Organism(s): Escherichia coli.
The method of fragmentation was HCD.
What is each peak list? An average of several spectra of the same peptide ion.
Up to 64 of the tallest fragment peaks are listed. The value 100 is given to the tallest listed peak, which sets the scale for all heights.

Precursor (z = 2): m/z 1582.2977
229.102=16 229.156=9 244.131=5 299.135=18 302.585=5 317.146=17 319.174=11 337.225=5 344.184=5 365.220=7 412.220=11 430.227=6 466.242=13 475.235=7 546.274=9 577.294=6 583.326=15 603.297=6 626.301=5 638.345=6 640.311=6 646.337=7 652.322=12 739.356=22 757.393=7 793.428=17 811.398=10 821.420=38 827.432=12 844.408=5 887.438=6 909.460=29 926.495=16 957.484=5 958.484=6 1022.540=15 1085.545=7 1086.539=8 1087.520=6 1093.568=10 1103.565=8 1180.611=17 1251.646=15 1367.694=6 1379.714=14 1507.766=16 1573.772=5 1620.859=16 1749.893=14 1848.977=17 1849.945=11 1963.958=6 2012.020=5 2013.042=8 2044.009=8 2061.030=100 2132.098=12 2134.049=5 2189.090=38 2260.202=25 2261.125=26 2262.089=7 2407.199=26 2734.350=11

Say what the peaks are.
319.174 = y3 +GSR, 466.242 = y4 +F, 652.322 = y5 +W, 739.356 = y6 +S, 909.460 = y8 +VA, 1022.540 = y9 +I, 1093.568 = y10 +A, 1180.611 = y11 +S, 1251.646 = y12 +A, 1379.714 = y13 +Q, 1507.766 = y14 +Q, 1620.859 = y15 +L, 1749.893 = y16 +E, 1848.977 = y17 +V, 1963.958 = y18 +D, 2061.030 = y19 +P, 2132.098 = y20 +A, 2189.090 = y21 +G, 2407.199 = y23 +FA, 2734.350 = y26 +PMV, 1367.694 = y26^2, 317.146 = b3 +TNT, 430.227 = b4 +L, 757.393 = b7 +PMV, 1103.565 = b11, 2044.009 = y19-NH3, 299.135 = b3-H2O, 412.220 = b4-H2O, 640.311 = b6-H2O, 887.438 = b8-NH3, 957.484 = b9-H2O, 958.484 = b9-NH3, 1085.545 = b11-H2O, 1086.539 = b11-NH3, 1573.772 = prec-NH3^2, 229.102 = internal PM, 475.235 = internal PMVF, 546.274 = internal PMVFA, 603.297 = internal PMVFAG

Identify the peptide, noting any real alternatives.
TNTLPMVFAGAPDVELQQASAIVASWFGSR
Match probability: 0.99

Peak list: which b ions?
b3, b4, b7 and b11.

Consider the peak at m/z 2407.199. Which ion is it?
The signal at m/z 2407.199 is annotated y23: the last 23 residues (FAGAPDVELQQASAIVASWFGSR), charge 1+.

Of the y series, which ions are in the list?
y3, y4, y5, y6, y8, y9, y10, y11, y12, y13, y14, y15, y16, y17, y18, y19, y20, y21, y23 and y26.

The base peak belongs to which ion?
m/z 2061.030 is labelled y19, which refers to the last 19 residues (PDVELQQASAIVASWFGSR), charge 1+.